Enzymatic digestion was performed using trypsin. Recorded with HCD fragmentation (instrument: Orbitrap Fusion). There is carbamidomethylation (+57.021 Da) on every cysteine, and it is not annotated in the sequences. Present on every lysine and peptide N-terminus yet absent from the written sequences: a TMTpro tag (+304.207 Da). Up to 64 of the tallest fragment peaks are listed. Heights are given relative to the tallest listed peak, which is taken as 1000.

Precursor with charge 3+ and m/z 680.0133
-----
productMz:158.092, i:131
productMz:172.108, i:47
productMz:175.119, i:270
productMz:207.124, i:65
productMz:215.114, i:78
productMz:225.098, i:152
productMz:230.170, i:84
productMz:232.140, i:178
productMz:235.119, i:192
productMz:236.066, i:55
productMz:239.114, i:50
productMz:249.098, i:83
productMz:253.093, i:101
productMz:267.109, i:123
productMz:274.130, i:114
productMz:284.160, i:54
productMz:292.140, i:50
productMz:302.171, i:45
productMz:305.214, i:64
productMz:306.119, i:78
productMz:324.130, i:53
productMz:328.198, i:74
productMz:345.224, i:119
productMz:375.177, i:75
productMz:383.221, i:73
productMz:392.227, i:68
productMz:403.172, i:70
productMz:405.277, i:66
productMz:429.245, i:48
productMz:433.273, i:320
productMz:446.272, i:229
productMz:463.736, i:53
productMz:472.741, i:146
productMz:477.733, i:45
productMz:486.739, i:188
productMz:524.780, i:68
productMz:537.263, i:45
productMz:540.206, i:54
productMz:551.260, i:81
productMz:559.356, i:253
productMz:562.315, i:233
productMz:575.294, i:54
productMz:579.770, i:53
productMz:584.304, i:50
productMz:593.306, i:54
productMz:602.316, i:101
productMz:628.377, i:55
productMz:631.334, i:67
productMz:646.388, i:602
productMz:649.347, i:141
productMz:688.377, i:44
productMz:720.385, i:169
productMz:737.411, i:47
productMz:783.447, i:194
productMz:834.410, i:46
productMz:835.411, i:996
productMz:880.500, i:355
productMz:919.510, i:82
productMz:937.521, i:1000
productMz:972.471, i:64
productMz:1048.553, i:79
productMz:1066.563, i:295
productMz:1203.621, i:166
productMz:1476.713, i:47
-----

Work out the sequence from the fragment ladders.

Precursor m/z 680.0133 at 3+ works out to 2037.018 Da neutral mass.

Series: y; read from: C-terminus; start: water plus a proton (19.018):
y1 175.119: +156.101 = R
y2 232.140: +57.021 = G
y3 345.224: +113.084 = L/I
y4 446.272: +101.048 = T
y5 559.356: +113.084 = L/I
y6 646.388: +87.032 = S
y7 783.447: +137.059 = H
y8 880.500: +97.053 = P
y9 937.521: +57.021 = G
y10 1066.563: +129.042 = E
y11 1203.621: +137.058 = H
y 1476.713: +273.092 = perhaps S + W (order unknown)
Gap between the last y ion and the whole peptide (MH+): 561.31 = perhaps A + W, or E + Q, after taking off the terminal +304.21 (order unknown)

We read the b series from the N-terminus, starting from a proton (1.007):
b1 433.273: +432.266 = Q with the terminal +304.21
b2 562.315: +129.042 = E
b3 649.347: +87.032 = S
b4 720.385: +71.038 = A
b5 835.411: +115.026 = D
b6 972.471: +137.060 = H

QESADHEGPHSLTLGR, calculated mass 2037.020 Da, is the peptide that was matched. These steps cannot tell L from I.

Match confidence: 99%
Fragment annotation: 158.092 is y1-17, 175.119 is y1, 207.124 is internal PH-28, 215.114 is y2-17, 225.098 is internal HS, 232.140 is y2, 235.119 is internal PH, 239.114 is internal HE-28, 249.098 is internal HE-18, 253.093 is internal DH, 267.109 is internal HE, 284.160 is internal SLT-18, 292.140 is internal GPH, 302.171 is internal SLT, 305.214 is whole tag, 324.130 is internal ADH, 328.198 is y3-17, 345.224 is y3, 383.221 is y7-18^2+, 392.227 is y7^2+, 405.277 is a1, 429.245 is y4-17, 433.273 is b1, 446.272 is y4, 477.733 is b6-18^2+, 486.739 is b6^2+, 524.780 is y10-18^2+, 551.260 is b7^2+, 559.356 is y5, 562.315 is b2, 579.770 is b8^2+, 593.306 is y11-18^2+, 602.316 is y11^2+, 628.377 is y6-18, 631.334 is b3-18, 646.388 is y6, 649.347 is b3, 720.385 is b4, 783.447 is y7, 835.411 is b5, 880.500 is y8, 919.510 is y9-18, 937.521 is y9, 972.471 is b6, 1048.553 is y10-18, 1066.563 is y10, 1203.621 is y11, 1476.713 is y14